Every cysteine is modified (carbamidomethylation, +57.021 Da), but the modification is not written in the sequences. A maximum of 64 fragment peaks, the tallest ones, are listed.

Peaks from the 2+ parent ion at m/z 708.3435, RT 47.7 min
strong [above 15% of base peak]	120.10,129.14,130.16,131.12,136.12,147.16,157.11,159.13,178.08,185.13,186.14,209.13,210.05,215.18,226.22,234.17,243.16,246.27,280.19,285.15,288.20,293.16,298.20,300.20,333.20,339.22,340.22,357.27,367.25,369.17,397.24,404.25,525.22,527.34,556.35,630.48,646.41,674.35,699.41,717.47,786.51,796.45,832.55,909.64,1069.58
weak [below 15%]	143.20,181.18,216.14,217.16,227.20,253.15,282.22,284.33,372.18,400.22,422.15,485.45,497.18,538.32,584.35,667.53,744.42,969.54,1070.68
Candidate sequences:
* ALDFHN(+0.98)SPEGISK: 99%
Modifications: deamidation on N6; Formula: C62H94N16O22; Theoretical neutral mass: 1414.6729 Da; Share of listed intensity explained: 39%; Cleavages seen: 10 of 12; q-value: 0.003; Measured neutral mass: 1414.672 Da
Fragment annotation: 147.16: y1; 234.17: y2; 404.25: y4; 630.48: y6; 717.47: y7; 832.55: y8; 969.54: y9; 485.45: y9^2; 185.13: b2; 300.20: b3; 584.35: b5; 786.51: b7; 1069.58: b10; 129.14: y1-18; 282.22: b3-18; 157.11: a2; 556.35: a5; 120.10: imm. F; 1070.68: b10 13C

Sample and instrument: The protease here was trypsin. Fragmentation method: HCD. Fragments were measured at unit resolution, so match them within 0.5 m/z.